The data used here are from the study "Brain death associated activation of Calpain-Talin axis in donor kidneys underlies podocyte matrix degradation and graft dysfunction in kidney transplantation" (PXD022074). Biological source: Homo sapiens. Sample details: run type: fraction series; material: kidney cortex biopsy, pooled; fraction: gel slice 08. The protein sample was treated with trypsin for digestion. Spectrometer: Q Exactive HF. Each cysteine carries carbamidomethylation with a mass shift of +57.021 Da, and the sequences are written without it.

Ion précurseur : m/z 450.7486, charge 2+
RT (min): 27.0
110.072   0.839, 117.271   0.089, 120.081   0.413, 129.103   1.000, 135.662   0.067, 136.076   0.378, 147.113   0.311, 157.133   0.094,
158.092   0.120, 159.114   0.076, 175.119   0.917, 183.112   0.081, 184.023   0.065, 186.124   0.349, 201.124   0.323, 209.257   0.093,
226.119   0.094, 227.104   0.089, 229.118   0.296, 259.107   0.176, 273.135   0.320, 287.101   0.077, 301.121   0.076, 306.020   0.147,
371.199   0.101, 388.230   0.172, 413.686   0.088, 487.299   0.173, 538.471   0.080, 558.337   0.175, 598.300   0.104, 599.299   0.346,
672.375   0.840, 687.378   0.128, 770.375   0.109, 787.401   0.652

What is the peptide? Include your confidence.
IDNAVNVR - high

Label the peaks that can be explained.
y1-NH3+ 158.092; y1+ 175.119; a2+ 201.124; b2+ 229.118; y3-NH3+ 371.199; y3+ 388.230; y4+ 487.299; y5+ 558.337; y6+ 672.375; y7-NH3+ 770.375; y7+ 787.401